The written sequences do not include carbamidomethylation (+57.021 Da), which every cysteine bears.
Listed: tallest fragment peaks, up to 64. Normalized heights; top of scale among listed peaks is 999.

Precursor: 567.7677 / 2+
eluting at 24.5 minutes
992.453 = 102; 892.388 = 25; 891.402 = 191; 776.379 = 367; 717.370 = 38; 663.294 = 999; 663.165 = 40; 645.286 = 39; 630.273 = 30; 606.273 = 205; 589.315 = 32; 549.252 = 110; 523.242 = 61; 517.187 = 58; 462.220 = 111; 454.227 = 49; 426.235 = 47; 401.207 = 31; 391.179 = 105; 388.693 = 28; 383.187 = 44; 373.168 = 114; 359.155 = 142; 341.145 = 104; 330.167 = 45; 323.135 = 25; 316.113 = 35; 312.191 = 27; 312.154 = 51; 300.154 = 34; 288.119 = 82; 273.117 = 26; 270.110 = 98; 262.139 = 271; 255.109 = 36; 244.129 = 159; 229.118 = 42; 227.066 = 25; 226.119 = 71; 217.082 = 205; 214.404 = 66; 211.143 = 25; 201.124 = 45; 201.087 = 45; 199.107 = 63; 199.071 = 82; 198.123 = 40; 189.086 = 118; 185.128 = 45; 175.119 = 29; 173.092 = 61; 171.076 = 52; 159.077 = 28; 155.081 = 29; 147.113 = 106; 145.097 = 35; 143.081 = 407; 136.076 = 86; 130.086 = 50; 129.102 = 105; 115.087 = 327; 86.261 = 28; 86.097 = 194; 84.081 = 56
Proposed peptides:
- AATDLGGSAEDK | almost certain
Elemental formula: C45H75N13O21; Calculated mass: 1133.5200 Da; Error: +0.7 ppm; Intensity explained: 86%; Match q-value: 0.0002; Neutral mass: 1133.521 Da; Order taken from the database: none
Assignments: 84.08 -> immonium K-NH3, 86.10 -> immonium L/I, 115.09 -> a2, 129.10 -> y1-H2O, 130.09 -> y1-NH3, 143.08 -> b2, 145.10 -> int. AT-CO, 147.11 -> y1, 155.08 -> int. AT-H2O, 159.08 -> int. SA, 173.09 -> int. AT, 189.09 -> int. TD-CO, 199.07 -> int. TD-H2O, 201.09 -> int. AE, 201.12 -> int. DL-CO, 217.08 -> int. TD, 226.12 -> b3-H2O, 229.12 -> int. DL, 244.13 -> b3, 262.14 -> y2, 270.11 -> int. ATD-H2O, 273.12 -> int. GGSA, 288.12 -> int. ATD, 312.15 -> int. TDL-H2O, 316.11 -> int. AED, 330.17 -> int. TDL, 341.15 -> b4-H2O, 359.16 -> b4, 373.17 -> y3-H2O, 388.69 -> y8^2+, 391.18 -> y3, 454.23 -> b5-H2O, 462.22 -> y4, 523.24 -> y11-H2O^2+, 549.25 -> y5, 606.27 -> y6, 645.29 -> y7-H2O, 663.29 -> y7, 776.38 -> y8, 891.40 -> y9, 992.45 -> y10

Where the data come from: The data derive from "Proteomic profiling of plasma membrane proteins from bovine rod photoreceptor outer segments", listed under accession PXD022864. Species listed for the study: Bos taurus and Mus musculus. Sample conditions: material: retina serial section; section number: 2. Enzyme used for proteolysis: trypsin. Instrument and fragmentation method: Q Exactive HF, HCD.